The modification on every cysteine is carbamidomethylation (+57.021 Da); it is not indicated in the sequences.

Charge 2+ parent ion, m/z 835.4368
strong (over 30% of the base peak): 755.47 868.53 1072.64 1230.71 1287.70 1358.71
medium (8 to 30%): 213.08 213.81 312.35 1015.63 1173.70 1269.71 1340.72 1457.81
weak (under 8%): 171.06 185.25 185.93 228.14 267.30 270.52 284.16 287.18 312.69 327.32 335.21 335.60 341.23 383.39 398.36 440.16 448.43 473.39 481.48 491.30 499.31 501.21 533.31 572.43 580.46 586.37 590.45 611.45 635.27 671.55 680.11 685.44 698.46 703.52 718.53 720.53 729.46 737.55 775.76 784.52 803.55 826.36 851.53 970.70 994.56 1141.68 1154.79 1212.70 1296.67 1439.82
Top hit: VLVAGGTGFIGSYLCR
How sure: 99%
Modified residues: only the fixed ones; Error: -4.0 ppm; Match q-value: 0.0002; Observed mass: 1668.859 Da; Order taken from the database: V1-L2, L14-R16
Identified fragments: a2 = 185.25 | b2 = 213.08 | b3 = 312.35 | b4 = 383.39 | y3 = 448.43 | b7-H2O = 580.46 | y4 = 611.45 | y5 = 698.46 | y14-H2O(2+) = 720.53 | y6 = 755.47 | b9-H2O = 784.52 | y7 = 868.53 | y8 = 1015.63 | y9 = 1072.64 | y10 = 1173.70 | y11-H2O = 1212.70 | y11 = 1230.71 | y12-H2O = 1269.71 | y12 = 1287.70 | y13-H2O = 1340.72 | y13 = 1358.71 | y14-H2O = 1439.82 | y14 = 1457.81

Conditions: The peptides come from proteins digested with trypsin. Instrument for these spectra: Orbitrap Fusion Lumos. Low-resolution MS/MS; allow 0.5 m/z on fragment masses.